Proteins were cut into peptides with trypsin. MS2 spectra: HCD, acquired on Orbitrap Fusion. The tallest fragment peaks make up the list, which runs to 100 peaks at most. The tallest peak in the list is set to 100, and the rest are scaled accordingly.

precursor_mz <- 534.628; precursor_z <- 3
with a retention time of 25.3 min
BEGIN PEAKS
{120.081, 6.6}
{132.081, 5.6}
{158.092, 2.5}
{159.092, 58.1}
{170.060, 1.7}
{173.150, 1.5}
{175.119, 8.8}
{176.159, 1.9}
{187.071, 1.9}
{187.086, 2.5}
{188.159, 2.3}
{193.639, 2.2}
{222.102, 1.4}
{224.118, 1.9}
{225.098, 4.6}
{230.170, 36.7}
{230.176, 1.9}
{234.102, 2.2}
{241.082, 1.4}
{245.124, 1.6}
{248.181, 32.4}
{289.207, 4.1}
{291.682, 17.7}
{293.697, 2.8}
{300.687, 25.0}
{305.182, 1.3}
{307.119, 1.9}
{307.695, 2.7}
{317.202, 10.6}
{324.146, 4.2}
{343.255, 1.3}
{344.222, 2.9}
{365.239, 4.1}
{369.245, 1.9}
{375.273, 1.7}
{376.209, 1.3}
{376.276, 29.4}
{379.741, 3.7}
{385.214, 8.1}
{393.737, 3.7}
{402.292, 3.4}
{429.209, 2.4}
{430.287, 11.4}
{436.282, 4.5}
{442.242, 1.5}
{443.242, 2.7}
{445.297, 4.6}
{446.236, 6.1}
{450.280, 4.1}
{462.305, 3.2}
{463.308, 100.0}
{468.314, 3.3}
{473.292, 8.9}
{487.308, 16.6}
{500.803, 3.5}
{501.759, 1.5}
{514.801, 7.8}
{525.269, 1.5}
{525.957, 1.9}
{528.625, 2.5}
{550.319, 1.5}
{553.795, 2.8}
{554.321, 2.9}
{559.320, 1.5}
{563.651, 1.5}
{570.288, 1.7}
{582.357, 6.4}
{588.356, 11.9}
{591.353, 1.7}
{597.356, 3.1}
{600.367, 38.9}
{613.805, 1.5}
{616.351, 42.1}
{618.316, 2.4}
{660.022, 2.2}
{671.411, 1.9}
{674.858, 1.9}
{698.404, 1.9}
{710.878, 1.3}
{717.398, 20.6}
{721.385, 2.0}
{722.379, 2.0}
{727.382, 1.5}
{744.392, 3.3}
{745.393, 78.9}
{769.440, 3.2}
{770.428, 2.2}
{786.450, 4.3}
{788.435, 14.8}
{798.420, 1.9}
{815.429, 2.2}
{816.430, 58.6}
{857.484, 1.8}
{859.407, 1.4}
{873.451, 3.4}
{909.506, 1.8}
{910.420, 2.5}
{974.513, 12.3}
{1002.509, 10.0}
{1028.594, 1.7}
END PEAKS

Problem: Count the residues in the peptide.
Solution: Length: 10 residues.

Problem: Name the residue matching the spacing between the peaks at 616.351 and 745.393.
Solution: They sit 129.042 apart, and that matches glutamate (E) (residue mass 129.043).

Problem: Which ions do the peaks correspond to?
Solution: 376.276 -> y1; 463.308 -> y2; 600.367 -> y3; 300.687 -> y3 2+; 786.450 -> y4; 857.484 -> y5; 317.202 -> b1; 430.287 -> b2; 487.308 -> b3; 616.351 -> b4; 745.393 -> b5; 816.430 -> b6; 1002.509 -> b7; 570.288 -> b8 2+; 613.805 -> b9 2+; 445.297 -> y2-H2O; 582.357 -> y3-H2O; 291.682 -> y3-H2O 2+; 385.214 -> y4-NH3 2+; 727.382 -> b5-H2O; 798.420 -> b6-H2O; 289.207 -> a1; 402.292 -> a2; 588.356 -> a4; 717.398 -> a5; 788.435 -> a6; 974.513 -> a7; 528.625 -> p-H2O 3+; 187.071 -> internal GE; 225.098 -> internal HS; 324.146 -> internal WH; 159.092 -> immonium W; 230.170 -> tag ion

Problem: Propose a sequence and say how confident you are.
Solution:
1) [+229.1629]-SLGEEAWHSK[+229.1629] | 0.99

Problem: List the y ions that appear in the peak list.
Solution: y1, y2, y3, y4 and y5.

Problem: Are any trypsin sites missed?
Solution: Count: 0.

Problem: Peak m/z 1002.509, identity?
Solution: The ion observed at m/z 1002.509 is b7. It represents the first 7 residues (SLGEEAW), charge 1+.